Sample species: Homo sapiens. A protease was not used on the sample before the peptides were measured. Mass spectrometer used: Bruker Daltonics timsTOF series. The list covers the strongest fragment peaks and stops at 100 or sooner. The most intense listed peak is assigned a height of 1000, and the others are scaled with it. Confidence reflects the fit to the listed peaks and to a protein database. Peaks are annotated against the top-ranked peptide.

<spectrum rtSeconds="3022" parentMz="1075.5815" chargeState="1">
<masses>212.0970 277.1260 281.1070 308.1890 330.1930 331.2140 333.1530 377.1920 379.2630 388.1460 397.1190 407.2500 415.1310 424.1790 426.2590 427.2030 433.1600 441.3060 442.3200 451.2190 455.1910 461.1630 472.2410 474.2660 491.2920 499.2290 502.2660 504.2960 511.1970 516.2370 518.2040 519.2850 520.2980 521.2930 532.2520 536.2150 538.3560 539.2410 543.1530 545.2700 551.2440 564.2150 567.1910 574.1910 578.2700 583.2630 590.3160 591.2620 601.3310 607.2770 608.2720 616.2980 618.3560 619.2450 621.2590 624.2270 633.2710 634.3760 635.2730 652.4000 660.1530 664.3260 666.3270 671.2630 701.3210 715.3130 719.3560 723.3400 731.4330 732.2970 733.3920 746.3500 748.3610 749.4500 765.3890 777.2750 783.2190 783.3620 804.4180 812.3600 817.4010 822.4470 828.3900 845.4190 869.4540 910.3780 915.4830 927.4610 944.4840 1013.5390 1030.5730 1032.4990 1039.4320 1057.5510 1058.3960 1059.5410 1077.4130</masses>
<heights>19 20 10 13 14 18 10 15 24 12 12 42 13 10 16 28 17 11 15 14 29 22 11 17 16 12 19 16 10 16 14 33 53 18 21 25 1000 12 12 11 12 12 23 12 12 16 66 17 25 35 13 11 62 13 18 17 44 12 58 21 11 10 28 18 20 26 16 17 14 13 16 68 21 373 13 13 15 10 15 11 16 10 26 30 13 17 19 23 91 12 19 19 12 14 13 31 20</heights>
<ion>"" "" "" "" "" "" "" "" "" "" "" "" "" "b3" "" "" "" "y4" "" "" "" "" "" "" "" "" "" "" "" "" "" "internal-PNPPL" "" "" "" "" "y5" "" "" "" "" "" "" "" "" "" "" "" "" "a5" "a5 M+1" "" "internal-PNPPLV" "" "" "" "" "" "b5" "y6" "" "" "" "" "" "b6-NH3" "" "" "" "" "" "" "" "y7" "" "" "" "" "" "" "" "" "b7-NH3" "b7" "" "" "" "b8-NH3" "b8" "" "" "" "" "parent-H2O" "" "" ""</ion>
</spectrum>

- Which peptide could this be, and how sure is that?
  YYPNPPLVL (0.99)

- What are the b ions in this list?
  b3, b5, b7 and b8.

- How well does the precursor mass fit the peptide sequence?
  Theoretical m/z = 1075.5823, thus error = -0.7 ppm.

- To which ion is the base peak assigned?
  m/z 538.3560 corresponds to y5, i.e. the last 5 residues (PPLVL), charge 1+.

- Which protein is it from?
  5'-nucleotidase domain-containing protein 1 (NT5DC1, Q5TFE4), residues 438 to 446.